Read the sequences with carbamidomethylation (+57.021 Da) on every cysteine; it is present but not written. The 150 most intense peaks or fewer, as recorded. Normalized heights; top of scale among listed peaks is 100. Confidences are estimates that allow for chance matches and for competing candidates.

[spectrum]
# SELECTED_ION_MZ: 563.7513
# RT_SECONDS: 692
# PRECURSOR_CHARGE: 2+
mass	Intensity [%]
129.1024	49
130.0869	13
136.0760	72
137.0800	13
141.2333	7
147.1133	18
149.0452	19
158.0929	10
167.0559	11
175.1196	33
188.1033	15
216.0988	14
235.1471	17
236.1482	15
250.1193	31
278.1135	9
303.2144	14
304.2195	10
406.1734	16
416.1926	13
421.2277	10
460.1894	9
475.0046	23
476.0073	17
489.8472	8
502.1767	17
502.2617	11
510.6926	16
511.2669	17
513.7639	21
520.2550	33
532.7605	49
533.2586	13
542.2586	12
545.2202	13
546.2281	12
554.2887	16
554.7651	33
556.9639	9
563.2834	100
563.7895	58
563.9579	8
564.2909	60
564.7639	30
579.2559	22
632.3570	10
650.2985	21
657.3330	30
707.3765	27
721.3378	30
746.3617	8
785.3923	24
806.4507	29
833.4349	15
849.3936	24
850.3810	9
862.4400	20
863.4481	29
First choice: NYQAAAM(+15.99)EGR
Confidence: secure
PTMs: oxidation on M7
Molecular formula: C45H71N15O17S
Bond coverage: 5 of 9
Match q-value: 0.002
Order not shown by the fragments: N1-Y2, A6-G9
Peak annotations: 175.1196 is y1, 579.2559 is y5, 650.2985 is y6, 721.3378 is y7, 849.3936 is y8, 278.1135 is b2, 406.1734 is b3, 158.0929 is y1-NH3, 657.3330 is y7-CH4SO, 785.3923 is y8-CH4SO, 416.1926 is y8-H2O(2+), 460.1894 is b4-NH3, 250.1193 is a2, 136.0760 is imm(Y), 137.0800 is imm(Y) isotope

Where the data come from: Protease used: trypsin. Recorded with HCD fragmentation (instrument: LTQ Orbitrap Elite).